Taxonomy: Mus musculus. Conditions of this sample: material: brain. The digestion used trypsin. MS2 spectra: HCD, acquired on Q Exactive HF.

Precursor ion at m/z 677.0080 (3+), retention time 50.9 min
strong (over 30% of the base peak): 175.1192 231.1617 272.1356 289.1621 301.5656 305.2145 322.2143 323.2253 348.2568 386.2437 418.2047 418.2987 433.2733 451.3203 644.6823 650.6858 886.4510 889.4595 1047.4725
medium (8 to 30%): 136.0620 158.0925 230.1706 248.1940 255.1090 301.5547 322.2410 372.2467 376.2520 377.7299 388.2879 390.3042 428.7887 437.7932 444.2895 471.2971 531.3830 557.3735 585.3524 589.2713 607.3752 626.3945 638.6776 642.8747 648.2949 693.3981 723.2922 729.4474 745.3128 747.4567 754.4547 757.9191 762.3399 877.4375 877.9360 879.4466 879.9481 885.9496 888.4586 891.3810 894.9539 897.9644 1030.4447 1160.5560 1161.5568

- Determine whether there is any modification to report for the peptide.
  Yes, modified as follows: a TMTpro tag on the N-terminus and phosphorylation on S3.

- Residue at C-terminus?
  It is arginine (R).

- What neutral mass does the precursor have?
  Result 2028.002 Da; calc: (m/z − 1.00728) × 3.

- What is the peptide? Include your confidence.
  - [+304.2071]-RLS[+79.9663]QIGVENTEENR, probability 99%

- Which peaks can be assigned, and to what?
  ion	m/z
y1-NH3	158.0925
y1	175.1192
b1^2	231.1617
y2-NH3	272.1356
y2	289.1621
whole tag	305.2145
b3-H3PO4^2	322.2143
b4-H3PO4^2	386.2437
y3	418.2047
b6-H3PO4^2	471.2971
b2-NH3	557.3735
b8-H3PO4^2	585.3524
y5	648.2949
y6-NH3	745.3128
y6	762.3399
y7	891.3810
y9-NH3	1030.4447
y9	1047.4725
y10	1160.5560
y10 13C	1161.5568

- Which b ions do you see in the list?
  b1.

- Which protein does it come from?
  Fructose-bisphosphate aldolase C (Aldoc, P05063), residues 43 to 56.